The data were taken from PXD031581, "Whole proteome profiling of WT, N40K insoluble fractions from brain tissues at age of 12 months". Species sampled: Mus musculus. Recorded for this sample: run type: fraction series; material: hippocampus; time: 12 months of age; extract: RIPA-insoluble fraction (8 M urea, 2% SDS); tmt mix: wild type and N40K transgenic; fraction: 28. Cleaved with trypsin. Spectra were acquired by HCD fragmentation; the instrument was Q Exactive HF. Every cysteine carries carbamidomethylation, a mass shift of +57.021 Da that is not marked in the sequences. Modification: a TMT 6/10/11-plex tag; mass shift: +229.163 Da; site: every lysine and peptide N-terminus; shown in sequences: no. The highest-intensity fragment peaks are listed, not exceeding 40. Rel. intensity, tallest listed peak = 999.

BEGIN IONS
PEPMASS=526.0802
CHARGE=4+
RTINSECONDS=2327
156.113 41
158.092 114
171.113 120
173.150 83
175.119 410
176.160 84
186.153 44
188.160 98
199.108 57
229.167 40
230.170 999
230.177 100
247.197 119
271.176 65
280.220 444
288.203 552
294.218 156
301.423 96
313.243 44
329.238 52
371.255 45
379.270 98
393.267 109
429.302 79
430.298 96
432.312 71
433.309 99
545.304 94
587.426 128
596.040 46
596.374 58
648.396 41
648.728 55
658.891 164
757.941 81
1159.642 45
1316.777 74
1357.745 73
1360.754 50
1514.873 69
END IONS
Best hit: KPTP[Oxidation]STLKAGELR
Chance of being right: 35%
Other possibilities: another sequence or form - 65%
What each peak is: y1-NH3 (158.092), y1 (175.119), tag ion (230.170), y2-NH3 (271.176), y2 (288.203), b1²⁺ (294.218), b3²⁺ (393.267), y5 (545.304), b1 (587.426), y10²⁺ (658.891), y12²⁺ (757.941), y10 (1316.777), y12 (1514.873)